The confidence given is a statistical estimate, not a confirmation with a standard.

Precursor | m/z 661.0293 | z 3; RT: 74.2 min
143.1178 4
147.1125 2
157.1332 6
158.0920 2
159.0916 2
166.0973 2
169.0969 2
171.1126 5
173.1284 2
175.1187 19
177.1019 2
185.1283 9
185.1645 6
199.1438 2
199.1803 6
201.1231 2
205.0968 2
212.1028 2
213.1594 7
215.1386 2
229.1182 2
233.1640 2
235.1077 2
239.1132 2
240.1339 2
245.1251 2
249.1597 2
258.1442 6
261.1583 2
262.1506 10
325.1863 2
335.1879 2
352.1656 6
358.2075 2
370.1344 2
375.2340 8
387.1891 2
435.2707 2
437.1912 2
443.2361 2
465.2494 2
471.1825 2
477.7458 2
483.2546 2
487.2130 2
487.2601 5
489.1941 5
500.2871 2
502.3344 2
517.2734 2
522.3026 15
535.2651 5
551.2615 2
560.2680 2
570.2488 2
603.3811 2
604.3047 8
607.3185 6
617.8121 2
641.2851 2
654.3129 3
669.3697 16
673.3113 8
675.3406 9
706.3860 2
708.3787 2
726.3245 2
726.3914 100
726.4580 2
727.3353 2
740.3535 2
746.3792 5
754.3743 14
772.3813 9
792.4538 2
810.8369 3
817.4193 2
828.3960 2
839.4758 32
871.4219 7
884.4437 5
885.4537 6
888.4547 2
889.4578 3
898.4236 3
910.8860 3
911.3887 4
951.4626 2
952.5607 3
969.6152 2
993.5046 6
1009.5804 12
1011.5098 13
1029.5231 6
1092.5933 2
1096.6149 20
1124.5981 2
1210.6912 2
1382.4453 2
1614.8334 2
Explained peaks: 175.1187 [y1], 262.1506 [y2], 375.2340 [y3], 522.3026 [y4], 669.3697 [y5], 335.1879 [y5^2+], 726.3914 [y6], 839.4758 [y7], 952.5607 [y8], 1009.5804 [y9], 1096.6149 [y10], 185.1283 [b2], 673.3113 [b8], 772.3813 [b9], 1029.5231 [b12], 158.0920 [y1-NH3], 245.1251 [y2-NH3], 358.2075 [y3-NH3], 708.3787 [y6-H2O], 325.1863 [b4-H2O], 483.2546 [b6-H2O], 754.3743 [b9-H2O], 1011.5098 [b12-H2O], 1124.5981 [b13-H2O], 157.1332 [a2], 143.1178 [int. GL-CO], 171.1126 [int. GL], 173.1284 [int. LS-CO], 177.1019 [int. GF-CO], 185.1645 [int. VL-CO], 201.1231 [int. LS], 205.0968 [int. GF], 213.1594 [int. VL], 233.1640 [int. FL-CO], 240.1339 [int. LSG-H2O], 258.1442 [int. LSG], 261.1583 [int. FL], 352.1656 [int. GFF], 465.2494 [int. IGFF]
Hits:
1. LATGGTGDVLSGLIGFFLSR (confidence 0.99)
Modified residues: none
Chemical formula: C90H145N23O27
Mass error: -1.0 ppm
Intensity explained: 68%
Bonds covered: 13 of 19
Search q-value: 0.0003
Species: Coprothermobacter proteolyticus
Order not shown by the fragments: L1-A2, T3-D8

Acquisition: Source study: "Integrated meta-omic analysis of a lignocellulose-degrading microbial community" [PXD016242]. Sample details: organism: SEM1b microbial consortium (Ruminiclostridium thermocellum, Coprothermobacter proteolyticus, Methanothermobacter thermautotrophicus and others); material: cells from culture; medium: spruce cellulose medium; time: 18 h. The proteins had been digested by trypsin. Spectra were recorded on Q Exactive using HCD fragmentation.